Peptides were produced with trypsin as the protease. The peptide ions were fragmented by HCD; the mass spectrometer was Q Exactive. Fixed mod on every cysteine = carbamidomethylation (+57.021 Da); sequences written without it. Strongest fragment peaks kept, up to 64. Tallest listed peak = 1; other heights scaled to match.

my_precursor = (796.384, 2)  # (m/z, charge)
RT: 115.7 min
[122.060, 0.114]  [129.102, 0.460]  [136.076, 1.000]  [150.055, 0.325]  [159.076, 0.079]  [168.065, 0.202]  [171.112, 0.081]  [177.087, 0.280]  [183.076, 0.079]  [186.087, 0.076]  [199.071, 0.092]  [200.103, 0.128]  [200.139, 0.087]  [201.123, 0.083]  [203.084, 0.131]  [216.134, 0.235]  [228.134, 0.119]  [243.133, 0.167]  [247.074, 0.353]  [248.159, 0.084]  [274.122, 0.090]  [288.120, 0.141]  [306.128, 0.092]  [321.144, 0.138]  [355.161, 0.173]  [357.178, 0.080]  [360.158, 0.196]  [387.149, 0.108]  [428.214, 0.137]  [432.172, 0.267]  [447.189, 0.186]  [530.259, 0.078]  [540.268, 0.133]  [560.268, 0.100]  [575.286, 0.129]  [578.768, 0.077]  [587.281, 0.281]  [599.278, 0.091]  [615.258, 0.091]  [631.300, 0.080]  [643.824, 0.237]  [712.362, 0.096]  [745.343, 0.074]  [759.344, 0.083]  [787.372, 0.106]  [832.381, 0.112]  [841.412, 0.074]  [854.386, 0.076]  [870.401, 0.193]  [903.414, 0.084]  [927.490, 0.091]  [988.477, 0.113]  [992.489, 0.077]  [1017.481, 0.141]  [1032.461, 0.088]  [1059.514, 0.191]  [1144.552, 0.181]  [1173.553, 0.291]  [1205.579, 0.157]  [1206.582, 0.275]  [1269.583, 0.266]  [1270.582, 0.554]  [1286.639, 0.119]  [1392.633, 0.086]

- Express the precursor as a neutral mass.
  Applying (m/z − 1.00728) × 2 yields 1590.753 Da.

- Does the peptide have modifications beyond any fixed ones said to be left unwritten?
  No, none.

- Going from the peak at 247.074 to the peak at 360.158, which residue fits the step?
  Between the peaks lies a gap of 113.084, matching leucine or isoleucine (L/I), for which the residue mass is 113.084.

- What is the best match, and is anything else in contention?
  MDLSKPSTQANLESA [confident]

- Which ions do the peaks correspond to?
  159.076: y2-H2O
177.087: y2
247.074: b2
288.120: y3-H2O
306.128: y3
357.178: internal-NLE
360.158: b3
428.214: internal-ANLE
447.189: b4
530.259: b10++
575.286: b5
578.768: b11-NH3++
587.281: b11++
599.278: internal-PSTQAN
643.824: b12++
787.372: parent-H2O++
988.477: b9
1017.481: y10
1059.514: b10
1173.553: b11
1286.639: b12

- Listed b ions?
  b2, b3, b4, b5, b9, b10, b11 and b12.

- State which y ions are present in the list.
  y2, y3 and y10.

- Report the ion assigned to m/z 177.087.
  Peak m/z 177.087 -> y2: the last 2 residues (SA), charge 1+.